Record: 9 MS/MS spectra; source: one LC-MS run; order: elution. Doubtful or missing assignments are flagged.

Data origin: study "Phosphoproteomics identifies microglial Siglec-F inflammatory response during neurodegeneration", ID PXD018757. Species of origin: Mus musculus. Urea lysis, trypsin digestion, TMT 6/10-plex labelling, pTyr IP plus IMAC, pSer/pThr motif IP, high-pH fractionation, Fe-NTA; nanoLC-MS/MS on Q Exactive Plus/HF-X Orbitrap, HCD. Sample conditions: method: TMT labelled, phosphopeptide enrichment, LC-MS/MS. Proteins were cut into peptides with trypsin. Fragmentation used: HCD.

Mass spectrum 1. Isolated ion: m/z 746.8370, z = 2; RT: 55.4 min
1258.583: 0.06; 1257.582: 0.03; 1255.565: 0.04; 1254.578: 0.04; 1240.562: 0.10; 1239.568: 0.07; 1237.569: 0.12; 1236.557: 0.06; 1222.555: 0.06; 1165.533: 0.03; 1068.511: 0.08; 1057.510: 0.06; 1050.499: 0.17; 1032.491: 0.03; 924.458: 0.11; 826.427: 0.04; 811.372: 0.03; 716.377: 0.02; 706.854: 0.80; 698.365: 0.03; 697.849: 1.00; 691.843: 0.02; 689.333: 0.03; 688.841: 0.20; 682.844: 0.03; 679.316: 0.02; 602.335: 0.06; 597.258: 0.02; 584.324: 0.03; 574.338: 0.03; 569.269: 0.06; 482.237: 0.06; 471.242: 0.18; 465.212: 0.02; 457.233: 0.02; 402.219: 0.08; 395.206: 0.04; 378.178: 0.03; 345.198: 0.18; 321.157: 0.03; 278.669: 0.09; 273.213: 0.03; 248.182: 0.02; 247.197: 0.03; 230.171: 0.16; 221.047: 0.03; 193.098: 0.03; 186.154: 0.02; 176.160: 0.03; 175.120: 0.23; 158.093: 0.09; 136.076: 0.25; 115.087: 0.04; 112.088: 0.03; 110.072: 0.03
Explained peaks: 175.120 = y1 +R, 395.206 = y3 +GY, 482.237 = y4 +S, 569.269 = y5 +S, 811.372 = y7 +NQ, 924.458 = y8 +L, 345.198 = b1 +[TMT6plex]-D, 402.219 = b2 +G, 158.093 = y1-NH3, 321.157 = y2-NH3, 378.178 = y3-NH3, 465.212 = y4-NH3, 679.316 = y6-H2O, 1050.499 = y10-H3PO4, 471.242 = b3-H3PO4, 584.324 = b4-H3PO4, 698.365 = b5-H3PO4, 826.427 = b6-H3PO4, 1057.510 = b9-H3PO4, 697.849 = precursor-H3PO4²⁺, 112.088 = Imm-R-NH3, 136.076 = Imm-Y, 230.171 = whole tag
Matches:
* [TMT6plex]-DGS[Phospho]LNQSSGYR (0.99)
Calculated monoisotopic mass: 1491.6558 Da; Precursor mass error: +2.4 ppm; Cleavages seen: 8 of 10

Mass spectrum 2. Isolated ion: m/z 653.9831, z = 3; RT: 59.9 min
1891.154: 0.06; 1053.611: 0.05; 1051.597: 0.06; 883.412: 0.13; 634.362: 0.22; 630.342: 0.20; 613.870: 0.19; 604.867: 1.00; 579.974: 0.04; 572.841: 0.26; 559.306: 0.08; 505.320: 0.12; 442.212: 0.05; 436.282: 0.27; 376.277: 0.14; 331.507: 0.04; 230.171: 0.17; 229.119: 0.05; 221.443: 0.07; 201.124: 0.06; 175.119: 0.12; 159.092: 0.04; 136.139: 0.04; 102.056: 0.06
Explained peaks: 376.277 = y1 +K[TMT6plex], 505.320 = y2 +E, 634.362 = y3 +E, 559.306 = b3 +[TMT6plex]-QSN, 630.342 = b4 +A, 102.056 = Imm-E, 230.171 = whole tag
Matches:
* [TMT6plex]-QSNASS[Phospho]DVEVEEK[TMT6plex] (0.55)
* [TMT6plex]-QSNAS[Phospho]SDVEVEEK[TMT6plex] (0.35)
Positional isomers that this scan does not fully resolve.

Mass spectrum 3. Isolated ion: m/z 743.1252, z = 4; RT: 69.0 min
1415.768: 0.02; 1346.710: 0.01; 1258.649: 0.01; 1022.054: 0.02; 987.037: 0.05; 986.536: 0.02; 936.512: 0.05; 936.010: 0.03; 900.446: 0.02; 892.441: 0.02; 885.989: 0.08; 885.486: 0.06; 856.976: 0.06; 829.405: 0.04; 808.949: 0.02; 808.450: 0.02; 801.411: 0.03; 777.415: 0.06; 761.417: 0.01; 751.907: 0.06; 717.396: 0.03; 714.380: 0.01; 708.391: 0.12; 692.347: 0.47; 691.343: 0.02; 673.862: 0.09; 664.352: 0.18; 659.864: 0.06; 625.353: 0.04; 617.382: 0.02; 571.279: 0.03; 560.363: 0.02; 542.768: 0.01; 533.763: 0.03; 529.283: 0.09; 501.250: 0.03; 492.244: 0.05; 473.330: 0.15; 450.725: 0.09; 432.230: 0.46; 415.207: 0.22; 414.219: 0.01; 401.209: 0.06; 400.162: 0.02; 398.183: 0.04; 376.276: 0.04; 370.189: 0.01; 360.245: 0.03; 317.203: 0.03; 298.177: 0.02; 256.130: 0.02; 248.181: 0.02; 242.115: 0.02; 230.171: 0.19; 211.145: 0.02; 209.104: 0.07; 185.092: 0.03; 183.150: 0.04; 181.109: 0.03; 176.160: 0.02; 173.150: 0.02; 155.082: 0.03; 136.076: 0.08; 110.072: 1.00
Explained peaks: 376.276 = y1 +K[TMT6plex], 473.330 = y2 +P, 560.363 = y3 +S, 617.382 = y4 +G, 777.415 = y5 +C[Carbamidomethyl], 892.441 = y6 +D, 625.353 = y7²⁺ +K[TMT6plex], 317.203 = b1 +[TMT6plex]-S, 432.230 = b2 +D, 529.283 = b3 +P, 692.347 = b4 +Y, 829.405 = b5 +H, 415.207 = b5²⁺, 900.446 = b6 +A, 450.725 = b6²⁺, 501.250 = b7²⁺ +T, 659.864 = y8-H3PO4²⁺, 1415.768 = y9-H3PO4, 708.391 = y9-H3PO4²⁺, 751.907 = y10-H3PO4²⁺, 808.450 = y11-H3PO4²⁺, 856.976 = y12-H3PO4²⁺, 885.486 = y13-H3PO4²⁺, 936.010 = y14-H3PO4²⁺, 986.536 = y15-H3PO4²⁺, 1022.054 = y16-H3PO4²⁺, 414.219 = b2-H2O, 492.244 = b7-H2O²⁺, 542.768 = b8-H2O²⁺, 571.279 = b9-H2O²⁺, 664.352 = a4, 801.411 = a5, 155.082 = int(GP), 181.109 = int(HA-CO), 183.150 = int(PL-CO), 185.092 = int(SP), 209.104 = int(HA), 211.145 = int(PL), 242.115 = int(GSP), 256.130 = int(TGP), 298.177 = int(PLS), 398.183 = int(PYH), 110.072 = Imm-H, 136.076 = Imm-Y, 230.171 = whole tag, 808.949 = y11-H3PO4²⁺ M+1, 885.989 = y13-H3PO4²⁺ M+1, 936.512 = y14-H3PO4²⁺ M+1, 987.037 = y15-H3PO4²⁺ M+1
Matches:
* [TMT6plex]-SDPYHATTGPLSPS[Phospho]K[TMT6plex]DC[Carbamidomethyl]GSPK[TMT6plex] (0.85)
* [TMT6plex]-SDPYHATTGPLS[Phospho]PSK[TMT6plex]DC[Carbamidomethyl]GSPK[TMT6plex] (0.10)
Positional isomers that this scan does not fully resolve.
Calculated monoisotopic mass: 2968.4610 Da; Precursor mass error: +3.6 ppm; Cleavages seen: 14 of 20

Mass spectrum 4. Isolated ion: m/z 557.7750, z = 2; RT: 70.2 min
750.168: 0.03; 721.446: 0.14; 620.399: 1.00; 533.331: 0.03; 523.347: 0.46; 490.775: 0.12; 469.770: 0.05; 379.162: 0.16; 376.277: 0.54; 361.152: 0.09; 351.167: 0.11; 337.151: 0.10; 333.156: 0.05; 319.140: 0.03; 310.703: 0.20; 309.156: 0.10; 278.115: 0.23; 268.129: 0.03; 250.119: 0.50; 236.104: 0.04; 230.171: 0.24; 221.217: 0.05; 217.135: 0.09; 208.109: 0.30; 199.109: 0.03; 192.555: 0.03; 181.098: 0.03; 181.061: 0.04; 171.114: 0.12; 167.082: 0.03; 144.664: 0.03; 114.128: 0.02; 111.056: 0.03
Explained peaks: 376.277 = y1 +K[TMT6plex], 523.347 = y2 +F, 620.399 = y3 +P, 721.446 = y4 +T, 171.114 = int(PT-CO), 181.098 = int(PT-H2O), 199.109 = int(PT), 230.171 = whole tag
Matches:
* [Acetyl]-SS[Phospho]PTPFK[TMT6plex] (0.85)
* [Acetyl]-S[Phospho]SPTPFK[TMT6plex] (0.15)
Positional isomers that this scan does not fully resolve.
Calculated monoisotopic mass: 1113.5310 Da; Precursor mass error: +4.0 ppm; Cleavages seen: 4 of 6

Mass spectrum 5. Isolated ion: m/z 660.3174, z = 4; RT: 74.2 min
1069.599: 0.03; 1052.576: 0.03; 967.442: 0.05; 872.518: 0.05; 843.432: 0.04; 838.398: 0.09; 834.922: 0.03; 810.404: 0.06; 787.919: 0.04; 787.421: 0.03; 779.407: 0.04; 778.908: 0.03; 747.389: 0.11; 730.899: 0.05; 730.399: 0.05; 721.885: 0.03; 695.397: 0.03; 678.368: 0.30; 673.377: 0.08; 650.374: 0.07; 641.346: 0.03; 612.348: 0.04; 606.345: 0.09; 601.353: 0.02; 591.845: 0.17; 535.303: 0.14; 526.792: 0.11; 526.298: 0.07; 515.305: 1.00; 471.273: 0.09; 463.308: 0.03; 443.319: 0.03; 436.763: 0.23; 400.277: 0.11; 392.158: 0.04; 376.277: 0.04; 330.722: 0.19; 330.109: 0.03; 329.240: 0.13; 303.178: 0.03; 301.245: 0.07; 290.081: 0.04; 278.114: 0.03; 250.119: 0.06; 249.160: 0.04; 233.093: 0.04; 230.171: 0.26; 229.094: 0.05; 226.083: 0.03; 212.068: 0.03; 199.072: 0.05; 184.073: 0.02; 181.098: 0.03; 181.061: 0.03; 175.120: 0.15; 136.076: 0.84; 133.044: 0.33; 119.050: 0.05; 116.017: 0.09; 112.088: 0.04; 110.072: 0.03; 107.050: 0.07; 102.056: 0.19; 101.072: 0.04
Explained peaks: 175.120 = y1 +R, 303.178 = y2 +Q, 330.722 = y3²⁺ +K[TMT6plex], 872.518 = y5 +PD, 436.763 = y5²⁺, 329.240 = b1 +[TMT6plex]-V, 400.277 = b2 +A, 515.305 = b3 +D, 678.368 = b4 +Y, 838.398 = b5 +C[Carbamidomethyl], 967.442 = b6 +E, 471.273 = y6-H3PO4²⁺, 1069.599 = y7-H3PO4, 535.303 = y7-H3PO4²⁺, 591.845 = y8-H3PO4²⁺, 673.377 = y9-H3PO4²⁺, 730.399 = y10-H3PO4²⁺, 787.421 = y11-H3PO4²⁺, 301.245 = a1, 650.374 = a4, 810.404 = a5, 229.094 = int(NN), 250.119 = int(NY-CO), 278.114 = int(NY), 290.081 = int(C[Carbamidomethyl]E), 392.158 = int(NNY), 601.353 = int(DK[TMT6plex]Q), 101.072 = Imm-Q, 102.056 = Imm-E, 112.088 = Imm-R-NH3, 133.044 = Imm-C(cam), 136.076 = Imm-Y, 230.171 = whole tag, 730.899 = y10-H3PO4²⁺ M+1, 787.919 = y11-H3PO4²⁺ M+1
Matches:
* [TMT6plex]-VADYC[Carbamidomethyl]ENNYIQS[Phospho]PDK[TMT6plex]QR (0.99)
Calculated monoisotopic mass: 2637.2300 Da; Precursor mass error: +4.0 ppm; Cleavages seen: 10 of 16

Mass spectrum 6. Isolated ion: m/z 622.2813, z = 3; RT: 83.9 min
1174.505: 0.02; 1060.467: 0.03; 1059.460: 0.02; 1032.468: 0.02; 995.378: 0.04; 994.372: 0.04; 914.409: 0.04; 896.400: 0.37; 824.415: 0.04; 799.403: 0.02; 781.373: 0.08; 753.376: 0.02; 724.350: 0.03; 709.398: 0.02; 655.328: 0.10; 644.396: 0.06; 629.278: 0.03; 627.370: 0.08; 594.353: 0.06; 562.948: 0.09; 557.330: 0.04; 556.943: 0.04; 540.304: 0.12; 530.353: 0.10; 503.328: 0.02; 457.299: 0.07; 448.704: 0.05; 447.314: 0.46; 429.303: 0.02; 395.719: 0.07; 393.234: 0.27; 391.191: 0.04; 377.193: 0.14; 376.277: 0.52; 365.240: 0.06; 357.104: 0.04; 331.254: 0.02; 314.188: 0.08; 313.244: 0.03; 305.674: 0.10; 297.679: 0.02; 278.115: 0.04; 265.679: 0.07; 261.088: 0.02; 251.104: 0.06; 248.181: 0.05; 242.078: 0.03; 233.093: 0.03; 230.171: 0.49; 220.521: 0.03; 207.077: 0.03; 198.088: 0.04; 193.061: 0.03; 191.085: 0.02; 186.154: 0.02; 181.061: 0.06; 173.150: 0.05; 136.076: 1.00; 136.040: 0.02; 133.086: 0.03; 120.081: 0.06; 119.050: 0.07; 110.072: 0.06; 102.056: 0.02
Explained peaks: 376.277 = y1 +K[TMT6plex], 447.314 = y2 +A, 594.353 = y3 +M[Oxidation], 297.679 = y3²⁺, 393.234 = b1 +[TMT6plex]-Y, 540.304 = b2 +F, 655.328 = b3 +D, 994.372 = b6 +S[Phospho]GD, 429.303 = y2-H2O, 530.353 = y3-CH4SO, 265.679 = y3-CH4SO²⁺, 644.396 = y4-CH4SO, 724.350 = b4-H3PO4, 781.373 = b5-H3PO4, 896.400 = b6-H3PO4, 1059.460 = b7-H3PO4, 365.240 = a1, 278.115 = int(YN), 120.081 = Imm-F, 136.076 = Imm-Y, 230.171 = whole tag, 995.378 = b6 M+1
Matches:
* [TMT6plex]-YFDS[Phospho]GDYNM[Oxidation]AK[TMT6plex] (0.99)
Calculated monoisotopic mass: 1863.8156 Da; Precursor mass error: +3.5 ppm; Cleavages seen: 7 of 10

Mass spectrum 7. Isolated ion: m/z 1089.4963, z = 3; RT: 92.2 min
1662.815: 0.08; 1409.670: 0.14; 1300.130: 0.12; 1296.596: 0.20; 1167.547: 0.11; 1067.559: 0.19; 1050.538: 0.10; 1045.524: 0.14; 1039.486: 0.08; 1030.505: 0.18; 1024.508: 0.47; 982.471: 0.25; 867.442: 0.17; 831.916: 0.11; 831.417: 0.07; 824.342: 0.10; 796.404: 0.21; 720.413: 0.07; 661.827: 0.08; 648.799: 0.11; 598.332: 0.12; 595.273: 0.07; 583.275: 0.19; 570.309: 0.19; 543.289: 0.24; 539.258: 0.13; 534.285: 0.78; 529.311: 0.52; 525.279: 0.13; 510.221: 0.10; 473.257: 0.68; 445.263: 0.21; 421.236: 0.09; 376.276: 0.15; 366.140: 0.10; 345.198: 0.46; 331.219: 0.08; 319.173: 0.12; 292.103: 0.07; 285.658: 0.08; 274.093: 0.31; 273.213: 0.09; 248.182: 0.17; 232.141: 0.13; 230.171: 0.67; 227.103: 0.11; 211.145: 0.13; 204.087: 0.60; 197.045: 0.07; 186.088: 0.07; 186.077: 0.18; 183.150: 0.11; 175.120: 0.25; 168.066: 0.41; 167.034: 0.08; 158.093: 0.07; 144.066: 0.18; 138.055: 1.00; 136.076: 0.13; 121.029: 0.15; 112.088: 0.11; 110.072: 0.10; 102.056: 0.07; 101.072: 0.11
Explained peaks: 175.120 = y1 +R, 232.141 = y2 +G, 319.173 = y3 +S, 529.311 = y5 +PL, 583.275 = y10²⁺, 345.198 = b1 +[TMT6plex]-D, 473.257 = b2 +Q, 570.309 = b3 +P, 796.404 = b5 +PE, 867.442 = b6 +A, 982.471 = b7 +D, 1039.486 = b8 +G, 1167.547 = b9 +Q, 1296.596 = b10 +E, 1409.670 = b11 +L, 158.093 = y1-NH3, 598.332 = y6-H3PO4, 421.236 = y8-H3PO4²⁺, 1067.559 = y10-H3PO4, 534.285 = y10-H3PO4²⁺, 445.263 = a2, 183.150 = int(LP-CO), 186.088 = int(GQ), 211.145 = int(LP), 227.103 = int(PE), 510.221 = int(PPEAD), 101.072 = Imm-Q, 102.056 = Imm-E, 112.088 = Imm-R-NH3, 230.171 = whole tag
Matches:
* [TMT6plex]-DQPPEADGQELPLEAS[Phospho]DPESRS[Phospho]PLSGR (0.95)
Calculated monoisotopic mass: 3265.4380 Da; Precursor mass error: +8.9 ppm; Cleavages seen: 15 of 26

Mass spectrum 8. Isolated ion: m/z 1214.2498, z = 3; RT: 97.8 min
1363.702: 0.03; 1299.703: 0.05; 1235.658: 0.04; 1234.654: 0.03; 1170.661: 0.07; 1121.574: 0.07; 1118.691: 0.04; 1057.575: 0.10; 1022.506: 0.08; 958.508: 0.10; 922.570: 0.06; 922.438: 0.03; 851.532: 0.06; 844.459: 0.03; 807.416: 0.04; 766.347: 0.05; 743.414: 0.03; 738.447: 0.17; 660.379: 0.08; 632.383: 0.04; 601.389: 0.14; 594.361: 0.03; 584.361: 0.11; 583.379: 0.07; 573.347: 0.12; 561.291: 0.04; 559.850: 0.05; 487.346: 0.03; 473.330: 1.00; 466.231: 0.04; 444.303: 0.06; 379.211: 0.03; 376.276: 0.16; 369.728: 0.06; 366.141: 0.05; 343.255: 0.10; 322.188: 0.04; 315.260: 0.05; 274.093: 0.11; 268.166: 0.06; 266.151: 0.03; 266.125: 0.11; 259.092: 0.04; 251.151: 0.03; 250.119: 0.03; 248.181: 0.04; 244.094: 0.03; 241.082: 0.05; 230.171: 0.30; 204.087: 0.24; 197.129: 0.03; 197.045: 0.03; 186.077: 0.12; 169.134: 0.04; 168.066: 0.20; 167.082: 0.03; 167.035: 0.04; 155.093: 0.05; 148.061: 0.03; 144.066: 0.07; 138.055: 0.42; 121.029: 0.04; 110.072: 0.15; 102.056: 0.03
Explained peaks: 376.276 = y1 +K[TMT6plex], 473.330 = y2 +P, 601.389 = y3 +Q, 738.447 = y4 +H, 369.728 = y4²⁺, 851.532 = y5 +I, 922.570 = y6 +A, 1118.691 = y8 +PV, 559.850 = y8²⁺, 343.255 = b1 +[TMT6plex]-L, 444.303 = b2 +T, 573.347 = b3 +E, 660.379 = b4 +S, 807.416 = b5 +M[Oxidation], 1022.506 = b7 +TN, 1121.574 = b8 +V, 1234.654 = b9 +L, 1363.702 = b10 +E, 583.379 = y3-H2O, 584.361 = y3-NH3, 594.361 = y9-H3PO4²⁺, 743.414 = b5-CH4SO, 844.459 = b6-CH4SO, 958.508 = b7-CH4SO, 1057.575 = b8-CH4SO, 1170.661 = b9-CH4SO, 1299.703 = b10-CH4SO, 315.260 = a1, 632.383 = a4, 169.134 = int(PV-CO), 197.129 = int(PV), 244.094 = int(DQ), 251.151 = int(IH), 266.125 = int(HQ), 268.166 = int(PVA), 322.188 = int(AIH), 379.211 = int(IHQ), 102.056 = Imm-E, 110.072 = Imm-H, 230.171 = whole tag, 1235.658 = b9 M+1
Matches:
* [TMT6plex]-LTESM[Oxidation]TNVLEGDSM[Oxidation]DQDVES[Phospho]PVAIHQPK[TMT6plex] (0.95)
Calculated monoisotopic mass: 3639.7091 Da; Precursor mass error: +5.1 ppm; Cleavages seen: 16 of 27

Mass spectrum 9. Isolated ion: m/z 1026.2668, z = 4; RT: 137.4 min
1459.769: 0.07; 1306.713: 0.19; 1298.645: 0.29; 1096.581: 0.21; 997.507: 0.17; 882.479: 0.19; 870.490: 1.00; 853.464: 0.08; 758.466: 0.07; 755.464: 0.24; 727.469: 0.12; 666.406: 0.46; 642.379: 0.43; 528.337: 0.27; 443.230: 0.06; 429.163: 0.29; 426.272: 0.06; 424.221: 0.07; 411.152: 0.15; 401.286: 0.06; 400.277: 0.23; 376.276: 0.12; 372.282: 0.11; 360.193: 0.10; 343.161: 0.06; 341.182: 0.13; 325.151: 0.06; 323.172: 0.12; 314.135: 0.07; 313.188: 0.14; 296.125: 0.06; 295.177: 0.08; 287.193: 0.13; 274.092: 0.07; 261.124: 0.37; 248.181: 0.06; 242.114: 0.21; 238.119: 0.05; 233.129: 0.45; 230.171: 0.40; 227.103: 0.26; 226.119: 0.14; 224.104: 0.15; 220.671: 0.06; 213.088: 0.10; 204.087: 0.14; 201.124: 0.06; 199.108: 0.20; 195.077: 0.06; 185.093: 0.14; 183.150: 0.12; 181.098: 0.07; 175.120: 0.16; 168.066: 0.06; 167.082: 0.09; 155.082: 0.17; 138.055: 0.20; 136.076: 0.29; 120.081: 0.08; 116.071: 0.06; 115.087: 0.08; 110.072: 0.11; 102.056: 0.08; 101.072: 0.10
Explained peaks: 175.120 = y1 +R, 401.286 = y3 +LL, 666.406 = y5 +HQ, 882.479 = y7 +TD, 997.507 = y8 +D, 1306.713 = y11 +PIV, 287.193 = b1 +[TMT6plex]-G, 400.277 = b2 +I, 528.337 = b3 +Q, 642.379 = b4 +N, 755.464 = b5 +I, 870.490 = b6 +D, 1096.581 = b8 +PE, 1298.645 = b10 +SD, 853.464 = b6-NH3, 372.282 = a2, 727.469 = a5, 155.082 = int(PG), 181.098 = int(TP-H2O), 185.093 = int(DP-CO), 199.108 = int(TP), 201.124 = int(VT), 213.088 = int(DP), 224.104 = int(PGS-H2O), 227.103 = int(PE), 233.129 = int(PY-CO), 242.114 = int(PGS), 261.124 = int(PY), 296.125 = int(PES-H2O), 314.135 = int(PES), 341.182 = int(PGSV), 343.161 = int(NID), 360.193 = int(PYV), 429.163 = int(DPES), 101.072 = Imm-Q, 102.056 = Imm-E, 110.072 = Imm-H, 136.076 = Imm-Y, 230.171 = whole tag
Matches:
* [TMT6plex]-GIQNIDPESDPYVTPGSVLGGTTTS[Phospho]PIVDTDHQLLR (0.30)
* [TMT6plex]-GIQNIDPESDPYVT[Phospho]PGSVLGGTTTSPIVDTDHQLLR (0.25)
* [TMT6plex]-GIQNIDPESDPYVTPGS[Phospho]VLGGTTTSPIVDTDHQLLR (0.10)
* [TMT6plex]-GIQNIDPESDPY[Phospho]VTPGSVLGGTTTSPIVDTDHQLLR (0.10)
Positional isomers that this scan does not fully resolve.